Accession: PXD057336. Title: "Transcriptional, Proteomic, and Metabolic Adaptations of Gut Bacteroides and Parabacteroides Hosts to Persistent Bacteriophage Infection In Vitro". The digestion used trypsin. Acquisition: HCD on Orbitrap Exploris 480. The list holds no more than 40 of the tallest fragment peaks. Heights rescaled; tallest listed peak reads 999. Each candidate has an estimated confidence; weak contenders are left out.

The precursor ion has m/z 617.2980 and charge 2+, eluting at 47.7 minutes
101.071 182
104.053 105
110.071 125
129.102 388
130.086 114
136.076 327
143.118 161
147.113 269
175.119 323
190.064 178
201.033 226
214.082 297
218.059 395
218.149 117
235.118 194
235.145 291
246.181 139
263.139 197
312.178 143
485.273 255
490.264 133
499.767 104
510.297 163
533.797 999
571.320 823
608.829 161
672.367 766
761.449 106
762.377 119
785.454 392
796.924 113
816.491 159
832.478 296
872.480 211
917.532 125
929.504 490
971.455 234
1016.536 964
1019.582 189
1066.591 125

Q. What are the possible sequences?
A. GC[Carbamidomethyl]SGSITPLGER (99%)

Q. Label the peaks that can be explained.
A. y1 = 175.12 | a2 = 190.06 | b2 = 218.06 | y10-H2O++ = 499.77 | y5 = 571.32 | y6 = 672.37 | y7 = 785.45 | y8 = 872.48 | y9 = 929.50 | y10 = 1016.54

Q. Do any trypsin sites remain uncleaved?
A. Zero missed sites.

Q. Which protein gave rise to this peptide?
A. Multiple inositol polyphosphate phosphatase 1 (BILFYP9_01694, A0A6N2TTY6, Bacteroides intestinalis), residues 107 to 118 (other genes whose proteins hold it: 6).

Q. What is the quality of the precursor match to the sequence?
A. Taking 617.2982 as the calculated m/z, the error equals -0.4 ppm.